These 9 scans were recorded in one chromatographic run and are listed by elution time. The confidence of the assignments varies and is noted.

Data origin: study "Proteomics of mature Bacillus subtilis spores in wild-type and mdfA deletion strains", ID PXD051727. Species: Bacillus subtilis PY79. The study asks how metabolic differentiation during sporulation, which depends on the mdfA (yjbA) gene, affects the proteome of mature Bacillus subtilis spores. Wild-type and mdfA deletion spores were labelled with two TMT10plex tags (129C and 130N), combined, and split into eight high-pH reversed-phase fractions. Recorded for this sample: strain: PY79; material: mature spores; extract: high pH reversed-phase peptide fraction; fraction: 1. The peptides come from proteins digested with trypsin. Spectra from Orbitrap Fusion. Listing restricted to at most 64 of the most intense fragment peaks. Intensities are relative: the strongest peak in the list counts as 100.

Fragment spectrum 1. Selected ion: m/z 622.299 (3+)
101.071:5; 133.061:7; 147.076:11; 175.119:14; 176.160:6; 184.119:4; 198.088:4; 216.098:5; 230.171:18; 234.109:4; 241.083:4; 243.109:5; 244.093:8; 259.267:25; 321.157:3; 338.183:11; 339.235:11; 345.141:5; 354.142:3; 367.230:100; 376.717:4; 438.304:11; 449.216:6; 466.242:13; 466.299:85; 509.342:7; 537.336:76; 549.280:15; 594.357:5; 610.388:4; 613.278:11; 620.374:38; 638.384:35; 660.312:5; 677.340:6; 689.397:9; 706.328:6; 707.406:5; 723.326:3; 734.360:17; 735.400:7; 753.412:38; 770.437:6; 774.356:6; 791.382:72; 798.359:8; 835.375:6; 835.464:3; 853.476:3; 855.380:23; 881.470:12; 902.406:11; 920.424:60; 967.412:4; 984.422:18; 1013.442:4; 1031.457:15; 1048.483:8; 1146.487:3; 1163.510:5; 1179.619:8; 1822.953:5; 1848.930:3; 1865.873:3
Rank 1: (tmt)-HVATN(deam)QEGGQM(ox)QYR
ID confidence: 90%
Could also be: (tmt)-HVATNQ(deam)EGGQM(ox)QYR (5%)
Formula: C74[13C]4H122N23[15N]O27S | Intensity explained: 81% | Bond coverage: 12 of 13
Peaks accounted for under the best match:
immonium Q	101.071
y1	175.119
b1^2	184.119
N(deam)Q-CO internal	216.098
cleaved tag	230.171
GGQ internal	243.109
N(deam)Q internal	244.093
y2-NH3	321.157
y2	338.183
a1	339.235
TN(deam)Q internal	345.141
b1	367.230
a2	438.304
y3-NH3	449.216
y3	466.242
b2	466.299
a3	509.342
b3	537.336
y4-CH4SO	549.280
a4	610.388
y4	613.278
b4-H2O	620.374
b4	638.384
y5-CH4SO	677.340
y6-CH4SO	734.360
b5-H2O	735.400
b5	753.412
y7-CH4SO	791.382
y6	798.359
a6	853.476
y7	855.380
b6	881.470
y8-CH4SO	920.424
y8	984.422
y9-CH4SO	1048.483
y10-CH4SO	1163.510

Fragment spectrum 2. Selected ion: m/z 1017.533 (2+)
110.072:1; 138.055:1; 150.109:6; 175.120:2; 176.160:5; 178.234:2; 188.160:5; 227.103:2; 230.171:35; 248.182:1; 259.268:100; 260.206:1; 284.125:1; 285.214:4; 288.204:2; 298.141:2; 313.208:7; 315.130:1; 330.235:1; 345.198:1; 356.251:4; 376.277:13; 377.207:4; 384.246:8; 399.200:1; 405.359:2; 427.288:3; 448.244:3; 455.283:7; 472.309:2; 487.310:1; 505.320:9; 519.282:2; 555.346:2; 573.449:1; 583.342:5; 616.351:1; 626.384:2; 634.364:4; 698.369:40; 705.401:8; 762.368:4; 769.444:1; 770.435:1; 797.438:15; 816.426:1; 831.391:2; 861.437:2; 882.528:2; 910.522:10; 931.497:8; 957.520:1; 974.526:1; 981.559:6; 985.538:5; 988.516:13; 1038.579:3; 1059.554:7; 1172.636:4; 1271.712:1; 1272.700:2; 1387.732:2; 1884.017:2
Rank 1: (tmt)-M(ox)AAQDVLAGPEAEEK(tmt) via the M+1 peak
ID confidence: 99%
Could also be: none
Formula: C81[13C]8H147N19[15N]2O30S | Intensity explained: 55% | Bond coverage: 12 of 14
Peaks accounted for:
cleaved tag	230.171
GPE internal	284.125
PEA internal	298.141
AQD internal	315.130
y1	376.277
b1	377.207
b2-CH4SO	384.246
b2	448.244
b3-CH4SO	455.283
y2-H2O	487.310
y2	505.320
b3	519.282
b4-CH4SO	583.342
y3-H2O	616.351
y3	634.364
b5-CH4SO	698.369
y4	705.401
b5	762.368
b6-CH4SO	797.438
y5-H2O	816.426
b6	861.437
b7-CH4SO	910.522
y6	931.497
b7	974.526
b8-CH4SO	981.559
y7	988.516
b9-CH4SO	1038.579
y8	1059.554
y9	1172.636
y10	1271.712

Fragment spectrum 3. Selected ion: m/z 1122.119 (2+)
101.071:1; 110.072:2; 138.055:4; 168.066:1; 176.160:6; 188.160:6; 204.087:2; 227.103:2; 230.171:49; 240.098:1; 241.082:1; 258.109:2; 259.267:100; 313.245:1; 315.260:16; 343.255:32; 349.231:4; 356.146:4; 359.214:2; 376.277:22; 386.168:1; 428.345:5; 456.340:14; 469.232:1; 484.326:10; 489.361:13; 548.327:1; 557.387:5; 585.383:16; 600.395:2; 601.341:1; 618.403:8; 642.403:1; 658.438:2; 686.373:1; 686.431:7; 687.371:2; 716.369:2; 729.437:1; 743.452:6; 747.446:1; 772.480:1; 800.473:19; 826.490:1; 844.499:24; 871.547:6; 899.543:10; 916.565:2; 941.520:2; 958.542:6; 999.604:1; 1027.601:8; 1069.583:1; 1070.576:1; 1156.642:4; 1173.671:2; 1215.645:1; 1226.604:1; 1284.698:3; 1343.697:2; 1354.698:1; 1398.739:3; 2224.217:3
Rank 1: (tmt)-LIETGGVQEQNPEELK(tmt) via the M+1 peak
ID confidence: 99%
Could also be: none
Formula: C92[13C]8H166N22[15N]2O33 | Intensity explained: 66% | Bond coverage: 15 of 15
Peaks accounted for:
immonium Q	101.071
PE internal	227.103
cleaved tag	230.171
QE-H2O internal	240.098
QE internal	258.109
a1	315.260
b1	343.255
PEE internal	356.146
y1	376.277
QEQ internal	386.168
a2	428.345
b2	456.340
PEEL internal	469.232
y2	489.361
a3	557.387
b3	585.383
y3-H2O	600.395
y3	618.403
a4	658.438
b4	686.431
y4-H2O	729.437
b5	743.452
y4	747.446
a6	772.480
b6	800.473
y5-H2O	826.490
y5	844.499
a7	871.547
b7	899.543
y6-NH3	941.520
y6	958.542
a8	999.604
b8	1027.601
y7-NH3	1069.583
b9	1156.642
y8	1215.645
b10	1284.698
y9	1343.697
b11	1398.739

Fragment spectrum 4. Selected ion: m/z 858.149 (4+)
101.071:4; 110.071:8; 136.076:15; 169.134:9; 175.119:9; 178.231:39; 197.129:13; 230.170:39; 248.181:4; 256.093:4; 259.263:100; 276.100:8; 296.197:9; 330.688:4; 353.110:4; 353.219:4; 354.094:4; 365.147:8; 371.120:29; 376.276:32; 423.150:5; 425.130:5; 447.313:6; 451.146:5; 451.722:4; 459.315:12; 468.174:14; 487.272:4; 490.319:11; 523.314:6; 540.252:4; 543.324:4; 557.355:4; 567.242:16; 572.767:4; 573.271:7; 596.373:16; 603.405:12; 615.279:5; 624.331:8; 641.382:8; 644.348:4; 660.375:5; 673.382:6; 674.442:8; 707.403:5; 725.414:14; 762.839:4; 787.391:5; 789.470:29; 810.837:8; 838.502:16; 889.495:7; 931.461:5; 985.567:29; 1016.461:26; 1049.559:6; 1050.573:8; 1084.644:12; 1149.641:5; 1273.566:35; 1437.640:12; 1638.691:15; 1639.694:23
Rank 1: (tmt)-QEHYNDQEYSDAQM(ox)Q(deam)LEDAVN(deam)ALNK(tmt)
ID confidence: 25%
Could also be: (tmt)-QEHYNDQEYSDAQM(ox)QLEDAVN(deam)ALNK(tmt) via the M+1 peak (25%); (tmt)-QEHYNDQEYSDAQ(deam)M(ox)QLEDAVN(deam)ALNK(tmt) (25%)
Peaks accounted for under the best match:
immonium Q	101.071
immonium H	110.071
immonium Y	136.076
cleaved tag	230.170
y1	376.276
b2	487.272
y2	490.319
b7^2	572.767
y3	603.405
b3	624.331
y4	674.442
b4	787.391
y5	789.470
b11-H2O^2	810.837
b6	1016.461
b8	1273.566
b11	1638.691
b11+i	1639.694

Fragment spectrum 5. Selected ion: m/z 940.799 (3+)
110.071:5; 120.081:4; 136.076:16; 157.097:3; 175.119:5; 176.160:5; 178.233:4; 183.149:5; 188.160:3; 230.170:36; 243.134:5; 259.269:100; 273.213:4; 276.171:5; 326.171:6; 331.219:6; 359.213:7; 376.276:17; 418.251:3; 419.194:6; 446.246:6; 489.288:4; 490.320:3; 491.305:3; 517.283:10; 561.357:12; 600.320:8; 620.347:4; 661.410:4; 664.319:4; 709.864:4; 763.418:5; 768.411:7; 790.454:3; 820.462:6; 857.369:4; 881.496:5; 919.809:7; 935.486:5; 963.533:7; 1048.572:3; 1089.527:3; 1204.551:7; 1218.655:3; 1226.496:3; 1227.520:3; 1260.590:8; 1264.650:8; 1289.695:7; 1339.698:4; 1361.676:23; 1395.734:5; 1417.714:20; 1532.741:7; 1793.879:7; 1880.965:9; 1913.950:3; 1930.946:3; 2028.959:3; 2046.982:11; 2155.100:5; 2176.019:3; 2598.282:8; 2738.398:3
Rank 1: (tmt)-EQQQNSYDEN(deam)QIQVLEGLEAVR
ID confidence: 20%
Could also be: (tmt)-M(ox)IQRLSAHGEFFFDDFEEK(tmt) (10%)
Peaks accounted for under the best match:
immonium Y	136.076
y1	175.119
cleaved tag	230.170
a1	331.219
b1	359.213
b7-H2O	1089.527
b8-H2O	1204.551

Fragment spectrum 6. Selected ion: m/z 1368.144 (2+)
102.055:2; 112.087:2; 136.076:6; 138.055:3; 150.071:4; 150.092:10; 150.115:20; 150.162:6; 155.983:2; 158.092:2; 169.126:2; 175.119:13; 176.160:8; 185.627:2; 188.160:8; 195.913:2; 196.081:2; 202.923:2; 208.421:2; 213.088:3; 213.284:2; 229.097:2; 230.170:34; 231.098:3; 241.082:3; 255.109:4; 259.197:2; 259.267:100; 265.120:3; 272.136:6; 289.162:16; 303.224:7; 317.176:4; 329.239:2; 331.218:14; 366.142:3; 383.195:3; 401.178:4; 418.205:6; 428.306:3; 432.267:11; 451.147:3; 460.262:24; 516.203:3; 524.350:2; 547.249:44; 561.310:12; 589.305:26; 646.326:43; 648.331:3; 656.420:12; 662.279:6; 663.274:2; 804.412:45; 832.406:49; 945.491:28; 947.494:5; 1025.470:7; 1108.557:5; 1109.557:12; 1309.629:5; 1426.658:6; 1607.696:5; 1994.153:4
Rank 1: (tmt)-TEEGWIYAEGLTEYTVDEENR via the M+2 peak
ID confidence: 99%
Could also be: none
Formula: C117[13C]4H178N27[15N]O44 | Intensity explained: 62% | Bond coverage: 12 of 20
Peaks accounted for:
immonium E	102.055
immonium R-NH3	112.087
immonium Y	136.076
y1-NH3	158.092
y1	175.119
TE-H2O internal	213.088
cleaved tag	230.170
TE internal	231.098
YT internal	265.120
y2-NH3	272.136
y2	289.162
a1	303.224
b1	331.218
y3-NH3	401.178
y3	418.205
a2	432.267
b2	460.262
y4	547.249
a3	561.310
b3	589.305
b4	646.326
y5	662.279
a5	804.412
b5	832.406
b6	945.491
b7	1108.557
b7+i	1109.557

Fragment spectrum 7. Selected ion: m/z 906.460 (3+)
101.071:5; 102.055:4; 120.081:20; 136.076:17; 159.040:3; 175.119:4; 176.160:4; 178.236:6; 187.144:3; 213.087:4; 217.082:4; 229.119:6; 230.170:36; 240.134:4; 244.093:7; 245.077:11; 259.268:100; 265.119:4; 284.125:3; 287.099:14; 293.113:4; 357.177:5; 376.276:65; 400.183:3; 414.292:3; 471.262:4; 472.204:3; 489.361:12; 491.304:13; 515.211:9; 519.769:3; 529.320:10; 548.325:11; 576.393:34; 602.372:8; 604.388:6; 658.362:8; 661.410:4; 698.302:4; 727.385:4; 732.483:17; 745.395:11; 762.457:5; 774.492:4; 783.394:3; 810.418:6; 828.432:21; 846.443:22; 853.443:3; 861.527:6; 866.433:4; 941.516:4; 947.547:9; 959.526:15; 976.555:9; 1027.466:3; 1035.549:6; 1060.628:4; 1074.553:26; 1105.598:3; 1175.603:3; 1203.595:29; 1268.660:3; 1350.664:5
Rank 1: (tmt)-AIDESTIDEFVYEN(deam)EGVSLK(tmt)
ID confidence: 99%
Could also be: none
Formula: C115[13C]8H191N23[15N]2O43 | Intensity explained: 60% | Bond coverage: 17 of 19
Peaks accounted for:
immonium E	102.055
immonium F	120.081
immonium Y	136.076
ES internal	217.082
ID internal	229.119
cleaved tag	230.170
DE internal	245.077
YE-CO internal	265.119
YE internal	293.113
y1	376.276
b2	414.292
y2	489.361
b3	529.320
y3	576.393
b4	658.362
b5-H2O	727.385
y5	732.483
b5	745.395
b6-H2O	828.432
b6	846.443
y6	861.527
b7-H2O	941.516
b7	959.526
y7	976.555
b8	1074.553
y8	1105.598
a9	1175.603
b9	1203.595
y9	1268.660
b10	1350.664

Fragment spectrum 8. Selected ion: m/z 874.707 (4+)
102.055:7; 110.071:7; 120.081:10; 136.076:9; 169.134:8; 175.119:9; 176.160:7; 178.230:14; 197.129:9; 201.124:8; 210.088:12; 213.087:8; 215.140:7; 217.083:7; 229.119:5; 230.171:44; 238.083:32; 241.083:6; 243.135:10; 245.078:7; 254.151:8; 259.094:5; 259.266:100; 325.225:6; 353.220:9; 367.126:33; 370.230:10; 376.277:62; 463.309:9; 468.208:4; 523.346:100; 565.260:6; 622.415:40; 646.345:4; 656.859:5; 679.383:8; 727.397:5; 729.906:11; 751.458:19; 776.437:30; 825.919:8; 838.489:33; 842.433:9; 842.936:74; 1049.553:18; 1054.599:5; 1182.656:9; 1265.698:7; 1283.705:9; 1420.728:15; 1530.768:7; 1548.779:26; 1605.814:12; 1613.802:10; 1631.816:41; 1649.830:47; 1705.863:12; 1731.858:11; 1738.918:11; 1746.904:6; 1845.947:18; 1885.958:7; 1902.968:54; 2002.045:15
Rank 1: (tmt)-HEPDLK(succ)IEEQTPVGVLEADDLSEVFK(tmt)
ID confidence: 90%
Could also be: none
Formula: C150[13C]8H249N33[15N]2O53 | Intensity explained: 57% | Bond coverage: 13 of 25
Peaks accounted for:
immonium E	102.055
immonium H	110.071
immonium F	120.081
PV-CO internal	169.134
PV internal	197.129
LS internal	201.124
PD internal	213.087
IE-CO internal	215.140
SE internal	217.083
DL internal	229.119
cleaved tag	230.171
EE-H2O internal	241.083
IE internal	243.135
PVG internal	254.151
EE internal	259.094
PVGV internal	353.220
y1	376.277
y2	523.346
y3	622.415
b8^2	646.345
y4	751.458
y5	838.489
b6	1049.553
b9	1420.728
b10-H2O	1530.768
b10	1548.779
b11-H2O	1631.816
b11	1649.830
b13	1845.947
b14-NH3	1885.958
b14	1902.968
b15	2002.045

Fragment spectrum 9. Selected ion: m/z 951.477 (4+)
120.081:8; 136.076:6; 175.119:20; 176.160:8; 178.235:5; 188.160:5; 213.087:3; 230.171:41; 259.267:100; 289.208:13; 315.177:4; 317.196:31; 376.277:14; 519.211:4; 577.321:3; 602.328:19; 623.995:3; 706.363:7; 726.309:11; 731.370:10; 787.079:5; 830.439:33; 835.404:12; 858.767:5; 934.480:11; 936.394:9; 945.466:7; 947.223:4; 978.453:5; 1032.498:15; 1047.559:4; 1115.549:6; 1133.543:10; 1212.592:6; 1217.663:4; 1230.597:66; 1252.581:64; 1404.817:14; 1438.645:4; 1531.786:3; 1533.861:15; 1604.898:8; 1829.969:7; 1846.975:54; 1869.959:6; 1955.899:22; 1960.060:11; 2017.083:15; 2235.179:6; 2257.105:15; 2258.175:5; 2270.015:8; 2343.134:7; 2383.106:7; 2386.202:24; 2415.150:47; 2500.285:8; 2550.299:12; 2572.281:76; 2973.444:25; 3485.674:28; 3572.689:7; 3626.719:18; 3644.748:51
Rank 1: (tmt)-SPYEEVLK(tmt)EAQDLGFAEADPTSDVEGLDAAR plus a sodium ion in place of a proton (+21.982 Da), site not determined
ID confidence: 90%
Could also be: none
Peaks accounted for:
immonium F	120.081
immonium Y	136.076
y1	175.119
cleaved tag	230.171
a1	289.208
y3	317.196
PYEE internal	519.211
b3	577.321
y6	602.328
b4	706.363
y7	731.370
y8	830.439
b5	835.404
b6	934.480
y9	945.466
p-NH3^4	947.223
y19^2	978.453
y10	1032.498
b7	1047.559
y11	1133.543
y12-H2O	1212.592
y12	1230.597
b8	1404.817
b9	1533.861
b10	1604.898
b12-H2O	1829.969
y19	1955.899
y22	2270.015
b23	2973.444